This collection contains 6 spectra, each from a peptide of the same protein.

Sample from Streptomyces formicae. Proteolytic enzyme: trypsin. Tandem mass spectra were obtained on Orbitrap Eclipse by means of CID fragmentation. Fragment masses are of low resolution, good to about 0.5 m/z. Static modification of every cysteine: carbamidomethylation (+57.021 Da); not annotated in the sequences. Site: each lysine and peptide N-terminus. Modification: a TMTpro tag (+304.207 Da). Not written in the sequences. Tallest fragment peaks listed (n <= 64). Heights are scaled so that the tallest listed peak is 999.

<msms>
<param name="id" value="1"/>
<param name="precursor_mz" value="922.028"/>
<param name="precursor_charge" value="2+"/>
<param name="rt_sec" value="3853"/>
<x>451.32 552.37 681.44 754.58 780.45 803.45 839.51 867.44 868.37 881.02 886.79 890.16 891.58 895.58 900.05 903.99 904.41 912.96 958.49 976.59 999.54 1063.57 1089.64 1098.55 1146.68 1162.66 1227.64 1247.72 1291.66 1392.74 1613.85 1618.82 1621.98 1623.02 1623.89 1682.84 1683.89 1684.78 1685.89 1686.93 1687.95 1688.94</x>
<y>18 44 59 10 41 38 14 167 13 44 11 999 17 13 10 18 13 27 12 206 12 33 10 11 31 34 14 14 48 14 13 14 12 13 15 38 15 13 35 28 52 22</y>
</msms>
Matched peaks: 976.59 (y6); 867.44 (b6); 681.44 (y3); 1291.66 (b10); 552.37 (y2); 780.45 (y4); 1162.66 (b9); 1063.57 (b8); 1146.68 (y8); 912.96 (precursor-H2O^2+); 451.32 (y1); 1392.74 (b11); 868.37 (b6 13C)
Proposed sequence: GSM(+15.99)TGLPVVETK
Certainty: 0.99

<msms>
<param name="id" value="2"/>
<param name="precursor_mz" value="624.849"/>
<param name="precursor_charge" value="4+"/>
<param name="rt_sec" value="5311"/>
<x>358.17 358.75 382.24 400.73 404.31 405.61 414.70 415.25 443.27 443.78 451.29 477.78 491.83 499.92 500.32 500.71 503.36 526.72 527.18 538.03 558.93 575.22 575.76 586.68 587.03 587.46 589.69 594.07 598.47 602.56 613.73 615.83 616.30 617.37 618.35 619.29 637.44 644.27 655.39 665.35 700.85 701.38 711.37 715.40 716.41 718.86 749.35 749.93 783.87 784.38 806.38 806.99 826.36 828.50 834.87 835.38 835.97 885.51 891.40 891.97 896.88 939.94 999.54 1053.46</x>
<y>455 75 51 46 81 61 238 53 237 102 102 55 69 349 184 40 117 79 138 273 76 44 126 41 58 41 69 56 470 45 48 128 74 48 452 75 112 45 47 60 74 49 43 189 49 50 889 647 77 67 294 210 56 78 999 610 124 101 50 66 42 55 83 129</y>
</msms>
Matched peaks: 834.87 (y16^2+); 749.35 (y14^2+); 358.17 (b4^2+); 618.35 (b3); 499.92 (y14^3+); 806.38 (y15^2+); 538.03 (y15^3+); 414.70 (b5^2+); 443.27 (b6^2+); 715.40 (b4); 503.36 (b2); 885.51 (b6); 999.54 (b7); 404.31 (b1); 828.50 (b5); 619.29 (b3 13C); 700.85 (y13^2+); 587.03 (y11^2+); 939.94 (y18^2+); 716.41 (b4 13C); 644.27 (y12^2+)
Proposed sequence: VVDPLGNPIDGLGEIDTVGRR
Certainty: 0.99

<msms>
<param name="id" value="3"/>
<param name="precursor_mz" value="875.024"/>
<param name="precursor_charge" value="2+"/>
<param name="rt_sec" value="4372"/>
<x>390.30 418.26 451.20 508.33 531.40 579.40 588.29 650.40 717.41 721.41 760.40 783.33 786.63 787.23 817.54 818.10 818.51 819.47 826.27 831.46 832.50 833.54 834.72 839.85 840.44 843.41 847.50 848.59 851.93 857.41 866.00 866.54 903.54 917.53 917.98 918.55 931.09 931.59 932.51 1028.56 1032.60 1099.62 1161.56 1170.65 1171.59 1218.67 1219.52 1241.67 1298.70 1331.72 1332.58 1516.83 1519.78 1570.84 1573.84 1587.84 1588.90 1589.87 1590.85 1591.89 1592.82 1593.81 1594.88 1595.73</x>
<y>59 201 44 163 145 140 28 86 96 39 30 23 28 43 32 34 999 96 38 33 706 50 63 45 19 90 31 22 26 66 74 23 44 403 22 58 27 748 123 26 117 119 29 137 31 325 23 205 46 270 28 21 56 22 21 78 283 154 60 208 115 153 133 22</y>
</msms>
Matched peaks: 818.51 (y6); 931.59 (b6); 832.50 (b5); 917.53 (y7); 1218.67 (y10); 1331.72 (y11); 1241.67 (b10); 418.26 (b1); 508.33 (y2); 531.40 (b2); 579.40 (y3); 1170.65 (b9); 932.51 (b6 13C); 1099.62 (b8); 1032.60 (y8); 819.47 (y6 13C); 717.41 (b4); 650.40 (y4); 866.00 (precursor-H2O^2+); 390.30 (a1); 833.54 (b5 13C); 1298.70 (b11); 903.54 (a6); 451.20 (y1); 721.41 (y5); 1171.59 (b9 13C); 1161.56 (y9); 1332.58 (y11 13C); 588.29 (b3); 1028.56 (b7); 1219.52 (y10 13C)
Proposed sequence: LLGEDVPAAAGK
Certainty: 0.99

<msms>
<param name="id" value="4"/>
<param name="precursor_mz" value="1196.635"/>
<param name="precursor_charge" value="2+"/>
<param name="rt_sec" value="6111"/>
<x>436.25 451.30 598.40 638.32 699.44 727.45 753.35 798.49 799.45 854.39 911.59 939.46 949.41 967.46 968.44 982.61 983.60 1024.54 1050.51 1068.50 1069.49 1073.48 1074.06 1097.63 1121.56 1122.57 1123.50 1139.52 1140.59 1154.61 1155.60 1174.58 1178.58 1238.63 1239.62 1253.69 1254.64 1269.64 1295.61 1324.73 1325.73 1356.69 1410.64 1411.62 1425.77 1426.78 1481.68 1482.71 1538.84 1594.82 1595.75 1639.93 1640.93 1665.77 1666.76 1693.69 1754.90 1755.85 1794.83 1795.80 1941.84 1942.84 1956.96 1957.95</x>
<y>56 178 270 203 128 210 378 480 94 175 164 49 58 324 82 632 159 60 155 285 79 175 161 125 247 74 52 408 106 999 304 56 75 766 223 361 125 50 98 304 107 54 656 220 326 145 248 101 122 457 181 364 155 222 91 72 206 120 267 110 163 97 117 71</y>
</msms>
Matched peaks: 1154.61 (y8); 1238.63 (b9); 1410.64 (b11); 982.61 (y6); 798.49 (y4); 1594.82 (b13); 1139.52 (b8); 753.35 (b4); 1639.93 (y13); 1253.69 (y9); 1425.77 (y11); 967.46 (b6); 1155.60 (y8 13C); 1324.73 (y10); 1068.50 (b7); 598.40 (y2); 1794.83 (b15); 1481.68 (b12); 1121.56 (b8-H2O); 1239.62 (b9 13C); 1665.77 (b14); 1411.62 (b11 13C); 727.45 (y3); 1754.90 (y14); 638.32 (b3); 1595.75 (b13 13C); 451.30 (y1); 854.39 (b5); 911.59 (y5); 1941.84 (b16); 983.60 (y6 13C); 1640.93 (y13 13C); 1050.51 (b7-H2O); 1426.78 (y11 13C); 1097.63 (y7); 1254.64 (y9 13C); 1538.84 (y12); 1755.85 (y14 13C); 1956.96 (y16); 1795.80 (b15 13C); 1325.73 (y10 13C); 1140.59 (b8 13C); 1482.71 (b12 13C); 1295.61 (b10); 1942.84 (b16 13C); 799.45 (y4 13C); 1666.76 (b14 13C); 968.44 (b6 13C); 1069.49 (b7 13C); 1957.95 (y16 13C); 949.41 (b6-H2O); 436.25 (b1); 939.46 (a6)
Proposed sequence: MSDDTLTAVGDAIAEFK
Certainty: 0.99

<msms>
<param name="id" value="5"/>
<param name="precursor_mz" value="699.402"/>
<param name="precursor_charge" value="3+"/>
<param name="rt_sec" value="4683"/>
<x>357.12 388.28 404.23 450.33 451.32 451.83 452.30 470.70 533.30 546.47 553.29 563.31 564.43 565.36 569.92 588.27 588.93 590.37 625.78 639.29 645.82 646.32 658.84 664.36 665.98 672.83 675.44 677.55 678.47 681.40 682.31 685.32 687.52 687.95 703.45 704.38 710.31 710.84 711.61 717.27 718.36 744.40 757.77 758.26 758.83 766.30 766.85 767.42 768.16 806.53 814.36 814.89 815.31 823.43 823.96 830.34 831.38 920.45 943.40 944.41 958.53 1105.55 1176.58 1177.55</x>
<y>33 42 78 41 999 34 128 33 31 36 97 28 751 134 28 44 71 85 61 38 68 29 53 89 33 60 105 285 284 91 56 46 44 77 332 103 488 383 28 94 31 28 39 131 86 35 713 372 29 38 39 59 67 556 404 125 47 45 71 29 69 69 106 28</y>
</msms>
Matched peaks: 451.32 (y1); 564.43 (y2); 766.85 (b12^2+); 823.43 (b13^2+); 710.31 (b11^2+); 703.45 (b4); 677.55 (y3); 565.36 (y2 13C); 1176.58 (b9); 675.44 (a4); 704.38 (b4 13C); 553.29 (b8^2+); 590.37 (b3); 404.23 (b1); 588.93 (b9^2+); 958.53 (b7); 1105.55 (b8); 645.82 (b10^2+); 806.53 (y4); 533.30 (b2); 569.92 (y7^2+); 1177.55 (b9 13C)
Proposed sequence: VEGLPSAM(+15.99)ANELLK
Certainty: 0.99

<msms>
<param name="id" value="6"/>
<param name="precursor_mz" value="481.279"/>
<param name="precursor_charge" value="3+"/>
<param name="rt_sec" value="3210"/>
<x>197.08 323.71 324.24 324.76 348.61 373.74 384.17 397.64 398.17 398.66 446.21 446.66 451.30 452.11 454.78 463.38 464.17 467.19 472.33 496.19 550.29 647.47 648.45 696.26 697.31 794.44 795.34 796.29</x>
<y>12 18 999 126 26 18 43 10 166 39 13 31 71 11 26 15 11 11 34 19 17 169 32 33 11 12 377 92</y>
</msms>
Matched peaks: 324.24 (y3^2+); 795.34 (b4); 647.47 (y3); 398.17 (b4^2+); 796.29 (b4 13C); 451.30 (y1); 696.26 (b3); 648.45 (y3 13C); 446.66 (b5^2+); 348.61 (b3^2+); 697.31 (b3 13C)
Proposed sequence: M(+15.99)DEVPVK
Certainty: 0.99

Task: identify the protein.
ATP synthase subunit alpha (atpA, A0A291QG55).

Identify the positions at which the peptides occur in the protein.
VEGLPSAMANELLK (45-58), VVDPLGNPIDGLGEIDTVGRR (111-131), GSMTGLPVVETK (323-334), MDEVPVK (457-463), MSDDTLTAVGDAIAEFK (493-509), LLGEDVPAAAGK (519-530).

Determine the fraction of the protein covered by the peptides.
83 of the 530 residues, or 16%.